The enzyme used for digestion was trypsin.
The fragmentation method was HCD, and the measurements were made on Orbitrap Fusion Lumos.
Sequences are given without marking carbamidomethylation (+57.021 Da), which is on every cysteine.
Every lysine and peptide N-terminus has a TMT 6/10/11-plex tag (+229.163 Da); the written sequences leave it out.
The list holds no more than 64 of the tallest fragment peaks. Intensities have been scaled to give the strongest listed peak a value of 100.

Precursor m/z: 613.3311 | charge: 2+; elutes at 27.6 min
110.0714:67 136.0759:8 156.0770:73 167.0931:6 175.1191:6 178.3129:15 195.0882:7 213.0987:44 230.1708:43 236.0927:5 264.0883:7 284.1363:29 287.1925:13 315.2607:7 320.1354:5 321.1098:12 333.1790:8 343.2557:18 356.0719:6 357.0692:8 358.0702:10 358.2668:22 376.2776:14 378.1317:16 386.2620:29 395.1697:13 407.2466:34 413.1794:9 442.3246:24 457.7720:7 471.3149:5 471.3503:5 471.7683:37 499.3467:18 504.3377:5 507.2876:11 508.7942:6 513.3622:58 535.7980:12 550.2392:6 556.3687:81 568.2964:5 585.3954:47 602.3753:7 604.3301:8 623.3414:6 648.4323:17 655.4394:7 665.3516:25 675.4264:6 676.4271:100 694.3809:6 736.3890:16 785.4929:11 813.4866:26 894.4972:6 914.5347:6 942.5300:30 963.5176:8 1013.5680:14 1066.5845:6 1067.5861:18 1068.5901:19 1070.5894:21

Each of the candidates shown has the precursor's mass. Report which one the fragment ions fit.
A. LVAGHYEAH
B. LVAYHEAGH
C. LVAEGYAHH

Pick B, LVAYHEAGH. Matched ions (b and y): 6 for A, 17 for B and 6 for C.

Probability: 99%
Peak annotations:
156.0770	y1+
213.0987	y2+
284.1363	y3+
413.1794	y4+
550.2392	y5+
343.2557	b1+
442.3246	b2+
513.3622	b3+
676.4271	b4+
813.4866	b5+
407.2466	b5++
942.5300	b6+
471.7683	b6++
1013.5680	b7+
507.2876	b7++
1070.5894	b8+
535.7980	b8++
195.0882	y2-H2O+
395.1697	y4-H2O+
315.2607	a1+
648.4323	a4+
785.4929	a5+
914.5347	a6+
604.3301	prec-H2O++
110.0714	imm H
136.0759	imm Y
230.1708	intact tag